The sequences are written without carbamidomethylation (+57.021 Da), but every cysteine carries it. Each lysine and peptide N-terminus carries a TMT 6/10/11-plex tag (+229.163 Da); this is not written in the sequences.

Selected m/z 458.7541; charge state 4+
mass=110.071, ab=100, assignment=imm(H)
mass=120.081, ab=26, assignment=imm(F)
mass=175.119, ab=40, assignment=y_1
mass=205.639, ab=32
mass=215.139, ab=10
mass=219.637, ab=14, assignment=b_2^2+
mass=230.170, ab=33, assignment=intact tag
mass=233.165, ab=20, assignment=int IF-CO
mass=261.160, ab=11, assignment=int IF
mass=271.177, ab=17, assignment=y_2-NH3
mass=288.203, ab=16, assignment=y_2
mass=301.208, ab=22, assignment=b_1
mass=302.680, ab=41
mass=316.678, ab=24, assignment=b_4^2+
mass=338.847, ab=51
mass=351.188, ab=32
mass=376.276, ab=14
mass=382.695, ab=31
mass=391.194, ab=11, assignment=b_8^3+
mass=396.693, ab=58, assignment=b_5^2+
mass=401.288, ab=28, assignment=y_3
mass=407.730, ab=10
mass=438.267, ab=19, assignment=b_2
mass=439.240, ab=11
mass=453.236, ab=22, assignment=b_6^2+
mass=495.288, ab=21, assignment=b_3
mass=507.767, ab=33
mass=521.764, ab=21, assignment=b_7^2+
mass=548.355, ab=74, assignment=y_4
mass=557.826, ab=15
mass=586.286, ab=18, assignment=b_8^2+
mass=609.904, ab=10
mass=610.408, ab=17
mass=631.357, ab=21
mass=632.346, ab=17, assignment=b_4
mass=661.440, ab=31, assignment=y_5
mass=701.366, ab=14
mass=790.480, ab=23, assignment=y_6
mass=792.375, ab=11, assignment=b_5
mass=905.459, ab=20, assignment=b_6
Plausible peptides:
- AHGHCLHEIFLLR | 0.99
Modified residues: only the fixed ones
Molecular formula: C80[13C]4H131N24[15N]O19S
Theoretical neutral mass: 1830.9878 Da
Explained intensity: 67%
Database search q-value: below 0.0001
From protein: Alkyldihydroxyacetonephosphate synthase, peroxisomal (AGPS, O00116)
Protein's organism: Homo sapiens
Residues whose order the peaks leave open: none

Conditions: The sample analysed here came from Homo sapiens. Sample details: material: cultured cells. Digestion of the proteins employed trypsin. Run on Orbitrap Fusion Lumos, fragmented with HCD.